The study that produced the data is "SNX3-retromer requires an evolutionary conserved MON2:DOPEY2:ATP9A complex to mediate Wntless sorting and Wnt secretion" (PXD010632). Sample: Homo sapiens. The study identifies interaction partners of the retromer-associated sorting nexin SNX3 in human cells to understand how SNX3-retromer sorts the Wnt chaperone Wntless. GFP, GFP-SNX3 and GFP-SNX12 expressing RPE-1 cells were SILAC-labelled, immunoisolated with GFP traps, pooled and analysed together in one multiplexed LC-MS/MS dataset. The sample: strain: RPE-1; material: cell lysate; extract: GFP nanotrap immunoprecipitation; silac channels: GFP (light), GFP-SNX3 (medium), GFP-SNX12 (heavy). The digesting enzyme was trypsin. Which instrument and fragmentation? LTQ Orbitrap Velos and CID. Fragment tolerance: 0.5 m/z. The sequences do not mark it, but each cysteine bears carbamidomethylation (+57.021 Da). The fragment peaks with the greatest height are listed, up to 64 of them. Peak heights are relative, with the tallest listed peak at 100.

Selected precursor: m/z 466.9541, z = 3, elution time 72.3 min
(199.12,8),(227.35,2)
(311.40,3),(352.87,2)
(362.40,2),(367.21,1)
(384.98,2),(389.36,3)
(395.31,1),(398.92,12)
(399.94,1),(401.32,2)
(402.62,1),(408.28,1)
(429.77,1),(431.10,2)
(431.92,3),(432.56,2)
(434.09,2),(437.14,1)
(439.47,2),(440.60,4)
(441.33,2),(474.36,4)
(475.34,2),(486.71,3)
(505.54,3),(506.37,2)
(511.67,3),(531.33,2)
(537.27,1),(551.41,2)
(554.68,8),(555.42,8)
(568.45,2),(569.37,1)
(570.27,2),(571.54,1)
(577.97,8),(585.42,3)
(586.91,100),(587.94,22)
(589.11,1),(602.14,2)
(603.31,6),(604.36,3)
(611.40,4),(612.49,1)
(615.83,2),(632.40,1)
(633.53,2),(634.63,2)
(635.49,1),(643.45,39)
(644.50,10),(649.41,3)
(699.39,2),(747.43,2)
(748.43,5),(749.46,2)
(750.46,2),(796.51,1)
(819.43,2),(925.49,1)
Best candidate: LIR[Label:13C(6)]PYM[Oxidation]EPILK[Label:2H(4)] (99%)
Modifications: a heavy SILAC label on R3, oxidation on M6 and a SILAC label on K11; Monoisotopic mass: 1397.8350 Da; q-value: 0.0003; Protein: Serine/threonine-protein kinase mTOR (MTOR, P42345); Location: 767-777; Organism: Homo sapiens; Measured neutral mass: 1397.840 Da
Ion assignments:
- a2, 199.12
- b2, 227.35
- b3, 389.36
- b6^2+, 398.92
- y4, 474.36
- y4 13C, 475.34
- y9-18^2+, 577.97
- y5-18, 585.42
- y9^2+, 586.91
- y5, 603.31
- y5 13C, 604.36
- y10^2+, 643.45
- b5, 649.41